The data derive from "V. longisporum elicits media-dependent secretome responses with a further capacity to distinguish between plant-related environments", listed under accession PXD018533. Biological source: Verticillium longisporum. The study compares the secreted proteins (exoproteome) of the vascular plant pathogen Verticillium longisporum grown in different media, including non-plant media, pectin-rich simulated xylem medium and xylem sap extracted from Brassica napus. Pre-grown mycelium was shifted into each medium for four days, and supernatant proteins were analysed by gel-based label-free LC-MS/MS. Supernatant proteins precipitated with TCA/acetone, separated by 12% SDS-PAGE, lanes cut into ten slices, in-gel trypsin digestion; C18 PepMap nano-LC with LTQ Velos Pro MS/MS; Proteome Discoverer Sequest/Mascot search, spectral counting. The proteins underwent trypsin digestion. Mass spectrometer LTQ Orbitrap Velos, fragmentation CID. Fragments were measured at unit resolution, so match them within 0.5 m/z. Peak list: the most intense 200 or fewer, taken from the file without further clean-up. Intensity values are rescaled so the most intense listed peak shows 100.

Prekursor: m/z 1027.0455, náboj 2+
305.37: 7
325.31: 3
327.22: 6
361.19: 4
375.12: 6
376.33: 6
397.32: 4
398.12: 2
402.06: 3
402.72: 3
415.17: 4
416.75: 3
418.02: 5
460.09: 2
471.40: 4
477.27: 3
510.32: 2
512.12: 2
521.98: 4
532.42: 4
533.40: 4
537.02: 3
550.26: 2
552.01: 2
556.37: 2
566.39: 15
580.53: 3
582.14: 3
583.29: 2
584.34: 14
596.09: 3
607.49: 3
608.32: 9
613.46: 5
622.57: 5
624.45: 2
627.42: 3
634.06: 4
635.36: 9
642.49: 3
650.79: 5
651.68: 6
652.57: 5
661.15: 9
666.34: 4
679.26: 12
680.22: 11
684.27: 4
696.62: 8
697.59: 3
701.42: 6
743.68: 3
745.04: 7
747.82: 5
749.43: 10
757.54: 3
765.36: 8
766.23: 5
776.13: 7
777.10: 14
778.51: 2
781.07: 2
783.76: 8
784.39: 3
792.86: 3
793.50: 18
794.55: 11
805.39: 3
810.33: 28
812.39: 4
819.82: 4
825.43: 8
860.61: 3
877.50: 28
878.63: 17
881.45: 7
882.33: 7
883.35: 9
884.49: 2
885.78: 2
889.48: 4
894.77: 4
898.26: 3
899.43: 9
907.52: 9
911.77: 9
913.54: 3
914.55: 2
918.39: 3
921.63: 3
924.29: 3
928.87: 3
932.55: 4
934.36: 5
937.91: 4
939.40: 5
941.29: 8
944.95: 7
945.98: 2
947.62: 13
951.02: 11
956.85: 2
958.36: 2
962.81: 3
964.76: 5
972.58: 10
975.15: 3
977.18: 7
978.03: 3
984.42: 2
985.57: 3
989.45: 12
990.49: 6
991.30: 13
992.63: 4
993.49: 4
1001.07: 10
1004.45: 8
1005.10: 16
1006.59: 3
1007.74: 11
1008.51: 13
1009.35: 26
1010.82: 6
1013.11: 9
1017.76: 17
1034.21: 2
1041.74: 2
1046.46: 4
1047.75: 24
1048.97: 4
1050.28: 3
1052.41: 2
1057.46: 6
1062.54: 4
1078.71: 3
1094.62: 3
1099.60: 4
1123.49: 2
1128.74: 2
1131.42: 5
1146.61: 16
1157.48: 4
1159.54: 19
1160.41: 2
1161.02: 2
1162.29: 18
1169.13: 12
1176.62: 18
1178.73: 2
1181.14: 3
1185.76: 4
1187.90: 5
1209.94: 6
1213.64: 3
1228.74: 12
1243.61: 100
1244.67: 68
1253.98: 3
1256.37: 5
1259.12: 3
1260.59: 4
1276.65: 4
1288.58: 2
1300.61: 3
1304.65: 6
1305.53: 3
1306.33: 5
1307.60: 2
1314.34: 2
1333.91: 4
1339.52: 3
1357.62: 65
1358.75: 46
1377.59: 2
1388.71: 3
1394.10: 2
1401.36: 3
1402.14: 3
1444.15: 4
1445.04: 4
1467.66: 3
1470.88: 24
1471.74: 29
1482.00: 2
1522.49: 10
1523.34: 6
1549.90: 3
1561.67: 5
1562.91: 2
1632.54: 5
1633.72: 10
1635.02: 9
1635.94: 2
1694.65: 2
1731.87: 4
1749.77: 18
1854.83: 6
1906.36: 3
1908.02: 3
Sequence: ANAYYINPVGIQSMILSAK
ID confidence: confident
Could also be: nothing close
Modifications: none
Mass error: +2.5 ppm
Bonds covered: 7 of 18
Neutral mass: 2052.076 Da
Annotation: [(749.43, "y7+"), (877.50, "y8+"), (1146.61, "y11+"), (1243.61, "y12+"), (1357.62, "y13+"), (1470.88, "y14+"), (899.43, "y16++"), (810.33, "b7+"), (907.52, "b8+"), (1176.62, "b11+"), (1304.65, "b12+"), (972.58, "y9-H2O+"), (679.26, "b6-NH3+"), (889.48, "b8-H2O+"), (989.45, "b9-NH3+"), (1046.46, "b10-NH3+"), (1159.54, "b11-NH3+"), (1731.87, "b16-NH3+"), (878.63, "y8+ isotope"), (1160.41, "b11-NH3+ isotope"), (1244.67, "y12+ isotope"), (1305.53, "b12+ isotope"), (1358.75, "y13+ isotope")]